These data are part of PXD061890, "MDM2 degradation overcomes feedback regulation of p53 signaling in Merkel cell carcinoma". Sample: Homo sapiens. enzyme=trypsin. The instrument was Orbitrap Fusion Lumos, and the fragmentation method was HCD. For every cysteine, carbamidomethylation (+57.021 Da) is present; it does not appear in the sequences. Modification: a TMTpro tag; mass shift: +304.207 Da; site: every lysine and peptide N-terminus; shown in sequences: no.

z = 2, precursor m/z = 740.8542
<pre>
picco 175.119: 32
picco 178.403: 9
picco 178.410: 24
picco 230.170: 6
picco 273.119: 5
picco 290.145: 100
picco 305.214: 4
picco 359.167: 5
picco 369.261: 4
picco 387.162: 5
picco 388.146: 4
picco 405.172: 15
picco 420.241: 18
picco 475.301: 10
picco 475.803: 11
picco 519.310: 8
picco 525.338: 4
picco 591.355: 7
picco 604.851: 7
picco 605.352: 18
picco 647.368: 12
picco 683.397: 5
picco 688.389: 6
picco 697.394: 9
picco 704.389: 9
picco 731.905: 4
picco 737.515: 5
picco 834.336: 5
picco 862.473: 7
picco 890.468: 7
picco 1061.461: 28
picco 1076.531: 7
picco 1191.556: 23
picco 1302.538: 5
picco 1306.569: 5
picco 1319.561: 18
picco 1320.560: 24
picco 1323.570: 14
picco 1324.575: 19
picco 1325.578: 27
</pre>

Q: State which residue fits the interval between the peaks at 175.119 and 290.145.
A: The residue matching the gap of 115.026 is aspartate (D), residue mass 115.027.

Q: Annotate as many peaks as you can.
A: 175.119 y1 +R, 290.145 y2 +D, 405.172 y3 +N(+0.98), 834.336 y7, 1061.461 y9 +VQ, 420.241 b1 +D, 519.310 b2 +V, 647.368 b3 +Q, 704.389 b4 +G, 890.468 b5 +W, 1076.531 b7 +GE, 1191.556 b8 +N(+0.98), 273.119 y2-NH3, 387.162 y3-H2O, 388.146 y3-NH3, 862.473 a5, 305.214 cleaved tag

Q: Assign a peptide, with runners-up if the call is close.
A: DVQGWGEN(+0.98)DR, probability 99%

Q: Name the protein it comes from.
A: Serine/threonine-protein phosphatase PP1-alpha catalytic subunit (PPP1CA, P62136), residues 212 to 221; number of other genes with the same peptide: 1.

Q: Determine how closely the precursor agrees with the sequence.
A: Compared with the calculated m/z (740.8530), the error amounts to +1.6 ppm.

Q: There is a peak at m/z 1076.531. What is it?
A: The peak at m/z 1076.531 is assigned to b7, which represents the first 7 residues (DVQGWGE), charge 1+.

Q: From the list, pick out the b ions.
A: b1, b2, b3, b4, b5, b7 and b8.